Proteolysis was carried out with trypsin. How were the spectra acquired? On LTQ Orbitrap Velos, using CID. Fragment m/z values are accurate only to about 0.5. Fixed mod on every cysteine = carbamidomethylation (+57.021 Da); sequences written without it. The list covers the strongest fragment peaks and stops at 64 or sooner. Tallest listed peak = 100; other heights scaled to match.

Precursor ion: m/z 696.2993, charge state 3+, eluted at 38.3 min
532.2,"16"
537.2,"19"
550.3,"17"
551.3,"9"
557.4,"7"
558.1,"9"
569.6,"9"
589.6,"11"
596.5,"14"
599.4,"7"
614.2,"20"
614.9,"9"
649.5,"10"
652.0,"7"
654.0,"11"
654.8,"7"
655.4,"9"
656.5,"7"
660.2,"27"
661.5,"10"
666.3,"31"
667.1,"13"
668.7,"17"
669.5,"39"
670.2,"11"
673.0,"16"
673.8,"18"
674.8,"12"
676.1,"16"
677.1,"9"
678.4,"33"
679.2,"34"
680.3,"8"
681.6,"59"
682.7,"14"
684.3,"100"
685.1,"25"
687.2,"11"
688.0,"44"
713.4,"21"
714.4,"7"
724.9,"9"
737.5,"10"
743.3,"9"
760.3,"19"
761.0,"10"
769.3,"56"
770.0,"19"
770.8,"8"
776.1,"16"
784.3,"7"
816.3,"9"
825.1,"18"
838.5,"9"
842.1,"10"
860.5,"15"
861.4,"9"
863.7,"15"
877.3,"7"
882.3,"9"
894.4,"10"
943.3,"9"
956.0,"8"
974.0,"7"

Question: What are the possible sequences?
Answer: {"YATTIYFNCDTAECTTR": "secure, 99%"}

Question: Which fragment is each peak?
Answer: 769.3 [y12²⁺], 688.0 [y11²⁺], 666.3 [y5], 713.4 [b6], 550.3 [b5], 860.5 [b7], 737.5 [y6], 861.4 [b7 13C], 714.4 [b6 13C], 557.4 [y9²⁺]

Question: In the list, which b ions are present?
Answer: b5, b6 and b7.